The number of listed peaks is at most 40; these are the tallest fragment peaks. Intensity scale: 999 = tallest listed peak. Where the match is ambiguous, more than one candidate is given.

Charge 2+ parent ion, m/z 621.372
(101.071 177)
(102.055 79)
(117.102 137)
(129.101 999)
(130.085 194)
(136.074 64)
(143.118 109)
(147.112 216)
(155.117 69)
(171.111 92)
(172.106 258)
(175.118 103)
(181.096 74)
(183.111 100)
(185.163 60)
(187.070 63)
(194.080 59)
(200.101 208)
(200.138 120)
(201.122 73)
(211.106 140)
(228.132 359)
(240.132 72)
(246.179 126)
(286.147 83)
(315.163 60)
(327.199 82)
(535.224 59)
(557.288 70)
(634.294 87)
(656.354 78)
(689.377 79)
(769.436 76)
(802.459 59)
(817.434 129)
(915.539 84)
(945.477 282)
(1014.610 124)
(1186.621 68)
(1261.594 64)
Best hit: VQVLDEKALVK, high
Modifications: none; Share of listed intensity explained: 51%; Cleavages seen: 5 of 10; Source protein: Probable cytosol aminopeptidase (pepA, Q9S2Q7); Position in protein: 231-241; Taxon: Streptomyces coelicolor; Observed mass: 1240.729 Da; Order not shown by the fragments: V1-Q2, D5-L9
Peak annotations: immonium Q 101.071; immonium E 102.055; y1-H2O 129.101; y1-NH3 130.085; y1 147.112; a2 200.138; b2-NH3 211.106; b2 228.132; y2 246.179; b3 327.199; y7 802.459; y8 915.539; y9 1014.610

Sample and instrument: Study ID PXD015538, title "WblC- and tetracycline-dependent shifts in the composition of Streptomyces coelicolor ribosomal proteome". The sample analysed here came from Streptomyces coelicolor A3(2). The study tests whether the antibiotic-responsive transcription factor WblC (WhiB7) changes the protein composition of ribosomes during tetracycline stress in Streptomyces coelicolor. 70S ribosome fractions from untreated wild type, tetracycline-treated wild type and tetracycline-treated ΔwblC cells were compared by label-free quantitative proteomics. Sample conditions: strain: A3(2); material: 70S ribosome fraction; genotype: wblC deletion mutant; treatment: tetracycline; dose: 0.25 µg/ml; time: 2 h. Peptides were produced with trypsin as the protease. Data were collected with HCD fragmentation on Q Exactive.